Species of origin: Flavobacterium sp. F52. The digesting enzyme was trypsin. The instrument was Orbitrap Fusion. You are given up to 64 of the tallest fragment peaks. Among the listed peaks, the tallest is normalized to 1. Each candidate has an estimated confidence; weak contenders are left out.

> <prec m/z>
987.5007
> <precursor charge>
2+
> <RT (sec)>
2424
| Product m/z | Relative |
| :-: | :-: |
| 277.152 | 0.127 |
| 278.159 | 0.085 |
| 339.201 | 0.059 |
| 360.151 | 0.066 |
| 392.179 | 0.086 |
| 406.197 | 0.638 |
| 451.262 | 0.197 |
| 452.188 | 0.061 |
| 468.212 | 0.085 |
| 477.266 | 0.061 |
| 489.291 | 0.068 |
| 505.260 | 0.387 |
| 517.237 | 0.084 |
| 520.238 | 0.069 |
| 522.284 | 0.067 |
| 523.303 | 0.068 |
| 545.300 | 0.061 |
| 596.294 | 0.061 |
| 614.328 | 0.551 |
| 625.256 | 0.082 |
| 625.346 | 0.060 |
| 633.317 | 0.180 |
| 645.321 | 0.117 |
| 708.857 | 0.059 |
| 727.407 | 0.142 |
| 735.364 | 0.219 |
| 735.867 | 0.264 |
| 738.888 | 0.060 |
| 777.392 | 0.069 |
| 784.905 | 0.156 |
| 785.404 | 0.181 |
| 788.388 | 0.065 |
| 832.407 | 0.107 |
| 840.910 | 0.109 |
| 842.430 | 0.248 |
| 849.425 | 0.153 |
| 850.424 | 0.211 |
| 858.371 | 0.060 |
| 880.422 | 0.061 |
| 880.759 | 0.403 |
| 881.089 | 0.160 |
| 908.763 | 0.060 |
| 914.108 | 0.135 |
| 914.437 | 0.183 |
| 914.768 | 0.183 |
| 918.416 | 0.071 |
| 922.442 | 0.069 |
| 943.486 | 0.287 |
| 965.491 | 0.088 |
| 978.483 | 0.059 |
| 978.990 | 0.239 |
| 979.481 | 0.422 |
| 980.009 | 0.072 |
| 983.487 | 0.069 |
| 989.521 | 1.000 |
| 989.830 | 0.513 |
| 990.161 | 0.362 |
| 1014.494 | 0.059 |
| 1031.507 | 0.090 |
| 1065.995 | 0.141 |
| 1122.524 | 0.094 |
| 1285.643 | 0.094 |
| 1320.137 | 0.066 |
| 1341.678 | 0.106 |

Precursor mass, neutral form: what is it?
First m/z − 1.00728, then × 2: 1972.987 Da.

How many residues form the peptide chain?
It has 16 residues.

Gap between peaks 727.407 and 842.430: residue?
The gap equals 115.023 and corresponds to aspartate (D), which has a residue mass of 115.027.

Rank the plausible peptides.
1. LYEVQGNNLTDIYYLR [99%]

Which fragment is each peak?
b3 406.20, y4 614.33, b4 505.26, y7 943.49, y12++ iso1 735.87, y6 842.43, precursor-NH3++ 978.99, y12++ 735.36, y3 451.26, y13++ iso1 785.40, b5 633.32, y13++ 784.91, y14++ 849.43, y5 727.41, b2 277.15, y14-NH3++ 840.91, y11 1341.68, b9 1031.51, internal YEV 392.18, b8 918.42, internal YEVQ 520.24, y15-NH3++ 922.44, a4 477.27, precursor-H2O++ 978.48, b9-NH3 1014.49